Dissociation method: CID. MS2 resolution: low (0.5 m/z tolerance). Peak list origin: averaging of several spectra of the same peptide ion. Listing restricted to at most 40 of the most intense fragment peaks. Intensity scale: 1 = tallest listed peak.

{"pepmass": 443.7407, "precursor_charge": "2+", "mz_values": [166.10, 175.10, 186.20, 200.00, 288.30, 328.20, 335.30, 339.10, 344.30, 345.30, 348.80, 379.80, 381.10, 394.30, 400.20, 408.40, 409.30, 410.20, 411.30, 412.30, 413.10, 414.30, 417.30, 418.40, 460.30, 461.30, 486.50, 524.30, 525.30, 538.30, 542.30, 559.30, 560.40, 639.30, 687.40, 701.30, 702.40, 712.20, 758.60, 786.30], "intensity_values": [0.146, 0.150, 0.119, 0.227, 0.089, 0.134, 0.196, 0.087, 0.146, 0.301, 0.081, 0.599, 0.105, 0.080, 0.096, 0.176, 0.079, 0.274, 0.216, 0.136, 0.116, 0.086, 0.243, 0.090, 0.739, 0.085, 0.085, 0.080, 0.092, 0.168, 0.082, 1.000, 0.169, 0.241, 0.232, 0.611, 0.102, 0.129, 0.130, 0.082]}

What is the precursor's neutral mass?
The neutral mass is 885.467 Da, from (m/z − 1.00728) × 2.

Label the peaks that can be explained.
559.30 is y5, 460.30 is y4, 379.80 is y7++, 345.30 is y3, 410.20 is b5-NH3, 687.40 is y6, 200.00 is b3, 560.40 is y5 iso1, 175.10 is y1, 344.30 is y6++, 328.20 is b4, 525.30 is b6-NH3, 288.30 is y2, 461.30 is y4 iso1, 542.30 is b6, 524.30 is b6-H2O

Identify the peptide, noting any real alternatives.
GAAQVDGIR (0.99)